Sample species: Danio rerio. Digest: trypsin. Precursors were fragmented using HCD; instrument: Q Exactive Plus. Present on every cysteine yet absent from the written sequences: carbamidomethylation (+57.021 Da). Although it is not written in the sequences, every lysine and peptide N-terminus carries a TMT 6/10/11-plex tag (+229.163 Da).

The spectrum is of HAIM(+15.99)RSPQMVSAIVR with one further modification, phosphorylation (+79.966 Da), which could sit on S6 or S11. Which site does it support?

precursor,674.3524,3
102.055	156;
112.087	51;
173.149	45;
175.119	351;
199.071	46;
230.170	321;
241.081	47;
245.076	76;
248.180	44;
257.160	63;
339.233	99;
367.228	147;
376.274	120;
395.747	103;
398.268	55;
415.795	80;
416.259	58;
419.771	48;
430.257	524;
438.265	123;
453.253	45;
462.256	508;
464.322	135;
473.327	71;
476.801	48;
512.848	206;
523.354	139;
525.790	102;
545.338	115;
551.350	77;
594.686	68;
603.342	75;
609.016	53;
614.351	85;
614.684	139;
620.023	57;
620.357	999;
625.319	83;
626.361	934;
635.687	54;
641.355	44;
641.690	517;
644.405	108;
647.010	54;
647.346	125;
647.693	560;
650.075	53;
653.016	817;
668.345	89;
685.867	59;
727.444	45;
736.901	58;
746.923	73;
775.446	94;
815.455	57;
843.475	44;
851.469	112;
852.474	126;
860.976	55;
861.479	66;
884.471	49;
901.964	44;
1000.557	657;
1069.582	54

HAIM(+15.99)RS(+79.97)PQMVSAIVR, with S6 as the site. The observation of y(5) at 545.338, y(6) at 644.405 and y(9) at 1000.557 is consistent with S6 and inconsistent with S11.

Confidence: very high
Ion assignments: 653.016 prec-CH4SO^3 | 1000.557 y(9) | 641.690 prec-H3PO4^3 | 462.256 b(6)-H3PO4^2 | 175.119 y(1) | 230.170 intact tag | 367.228 b(1) | 523.354 a(3) | 438.265 b(2) | 545.338 y(5) | 644.405 y(6) | 339.233 a(1) | 775.446 y(7) | 668.345 prec-H2O^3 | 551.350 b(3) | 257.160 y(2)-NH3 | 1069.582 y(10)-H3PO4 | 112.087 imm R-NH3